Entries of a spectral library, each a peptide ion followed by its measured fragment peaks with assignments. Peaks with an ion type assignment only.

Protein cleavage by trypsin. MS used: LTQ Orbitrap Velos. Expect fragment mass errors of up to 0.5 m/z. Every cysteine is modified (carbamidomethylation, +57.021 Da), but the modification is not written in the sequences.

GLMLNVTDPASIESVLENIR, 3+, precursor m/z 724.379
[402.27, 263] "y3"
[531.35, 844] "y4"
[532.37, 214] "y4 isotope"
[611.41, 350] "b6-NH3"
[628.45, 411] "b6"
[644.43, 1000] "y5"
[645.43, 369] "y5 isotope"
[664.54, 228] "y12^2+"
[755.55, 830] "b15-H2O^2+"
[772.65, 622] "y14^2+"
[830.52, 381] "y7"
[831.59, 178] "y7 isotope"
[844.34, 365] "b8"
[845.37, 189] "b8 isotope"
[879.16, 446] "y16^2+"
[926.64, 180] "y17-H2O^2+"
[935.73, 263] "y17^2+"
Chance of being right: 0.99

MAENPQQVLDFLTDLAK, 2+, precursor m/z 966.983
[446.19, 345] "b4 or y4"
[547.34, 259] "y5"
[660.42, 248] "y6"
[744.60, 579] "y13^2+"
[782.37, 219] "b7-NH3"
[799.36, 219] "b7"
[801.69, 503] "y14^2+"
[807.51, 347] "y7"
[808.52, 169] "y7 isotope"
[881.42, 274] "b8-NH3"
[882.39, 176] "b8-NH3 isotope"
[898.41, 436] "b8"
[899.53, 220] "b8 isotope"
[922.47, 662] "y8"
[923.51, 301] "y8 isotope"
[1011.54, 186] "b9"
[1035.61, 1000] "y9"
[1036.59, 601] "y9 isotope"
[1126.64, 281] "b10"
[1127.68, 197] "b10 isotope"
[1134.66, 613] "y10"
[1135.67, 311] "y10 isotope"
[1262.74, 280] "y11"
[1263.71, 157] "y11 isotope"
[1487.78, 903] "y13 or b13"
[1602.88, 148] "b14"
Chance of being right: 0.99

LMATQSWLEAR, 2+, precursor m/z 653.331
[417.32, 442] "b4"
[488.37, 497] "y4"
[545.49, 957] "b5"
[632.57, 746] "b6"
[674.44, 550] "y5"
[761.48, 866] "y6"
[889.52, 481] "y7"
[990.47, 497] "y8"
[1061.55, 1000] "y9"
[1175.59, 551] "y10-NH3"
Chance of being right: 0.99

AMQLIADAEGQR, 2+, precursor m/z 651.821
[331.19, 135] "b3"
[360.21, 259] "y3"
[444.27, 241] "b4"
[489.32, 223] "y4"
[529.40, 135] "a5"
[550.83, 300] "y10^2+"
[557.36, 562] "b5"
[560.32, 204] "y5"
[628.44, 519] "b6"
[629.57, 265] "b6 isotope"
[675.34, 569] "y6"
[743.40, 149] "b7"
[746.37, 1000] "y7"
[747.39, 188] "y7 isotope"
[814.44, 154] "b8"
[859.45, 366] "y8"
[943.45, 291] "b9"
[972.51, 171] "y9"
[1100.61, 171] "y10"
[1101.61, 125] "y10 isotope"
Chance of being right: 0.99

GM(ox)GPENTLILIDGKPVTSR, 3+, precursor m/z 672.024
[372.74, 51] "y7^2+"
[430.46, 137] "y8^2+"
[486.98, 65] "y9^2+"
[543.53, 124] "y10^2+"
[559.42, 104] "y5"
[599.81, 75] "y11^2+"
[604.35, 182] "y17^3+"
[656.66, 147] "y12^2+"
[707.14, 114] "y13^2+"
[763.89, 76] "y14^2+"
[859.50, 71] "y8"
[877.25, 207] "y16^2+ or b17^2+"
[905.72, 1000] "y17^2+"
Chance of being right: 0.99